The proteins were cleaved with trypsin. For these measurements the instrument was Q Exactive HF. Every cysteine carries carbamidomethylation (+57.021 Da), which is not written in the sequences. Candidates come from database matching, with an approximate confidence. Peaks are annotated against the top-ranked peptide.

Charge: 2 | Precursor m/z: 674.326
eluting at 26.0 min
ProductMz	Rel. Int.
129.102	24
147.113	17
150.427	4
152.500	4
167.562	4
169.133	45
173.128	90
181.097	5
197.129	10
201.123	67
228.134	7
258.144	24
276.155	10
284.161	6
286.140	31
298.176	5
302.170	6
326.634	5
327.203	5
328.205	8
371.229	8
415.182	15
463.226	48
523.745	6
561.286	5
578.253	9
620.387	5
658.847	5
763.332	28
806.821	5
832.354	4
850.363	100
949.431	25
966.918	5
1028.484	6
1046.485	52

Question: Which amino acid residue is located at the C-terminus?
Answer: Arginine (R)

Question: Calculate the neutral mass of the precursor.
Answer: Multiplying (m/z − 1.00728) by 2 gives a neutral mass of 1346.637 Da.

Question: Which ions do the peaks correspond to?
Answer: y5 463.226, y6 578.253, y8 763.332, y9 850.363, y10 949.431, y11 1046.485, y11++ 523.745, b2 201.123, b3 302.170, y9-H2O 832.354, b3-H2O 284.161, a2 173.128, PV-CO internal 169.133, PV internal 197.129, VTP internal 298.176

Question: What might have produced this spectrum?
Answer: {"TVTPVSGQDGGSSR": "almost certain"}

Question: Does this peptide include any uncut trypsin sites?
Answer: The peptide contains none.